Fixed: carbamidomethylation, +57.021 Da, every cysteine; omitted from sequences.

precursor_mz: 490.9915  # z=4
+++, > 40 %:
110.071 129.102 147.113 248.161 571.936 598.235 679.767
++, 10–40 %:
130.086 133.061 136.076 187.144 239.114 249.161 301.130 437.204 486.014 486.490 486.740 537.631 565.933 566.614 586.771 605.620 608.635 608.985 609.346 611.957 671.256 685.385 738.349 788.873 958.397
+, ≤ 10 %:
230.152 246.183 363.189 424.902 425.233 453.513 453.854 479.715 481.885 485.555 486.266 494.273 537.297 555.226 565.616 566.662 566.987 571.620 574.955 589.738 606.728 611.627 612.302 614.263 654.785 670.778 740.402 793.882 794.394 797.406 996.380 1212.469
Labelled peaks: y1 (147.113), y2 (248.161), y3 (363.189), y15^2 (797.406), y16^3 (574.955), y17^3 (608.635), b2 (239.114), b16^3 (571.936), b17^3 (605.620), y1-18 (129.102), y1-17 (130.086), y2-18 (230.152), prec-18^4 (486.490), prec-17^4 (486.740), Imm-H (110.071)
Putative peptide: HTEN[Deamidated]TFSRPGGRASVDTK
Confidence: 85%
Other candidates: something else (15%)
Modifications: deamidation on N4
Error: -1.5 ppm
Bond coverage: 6 of 17
Taxon: Homo sapiens
Order not shown by the fragments: N4-V15

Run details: Sampled organism(s): Homo sapiens. Digestion was done with trypsin. Fragmentation was done with HCD.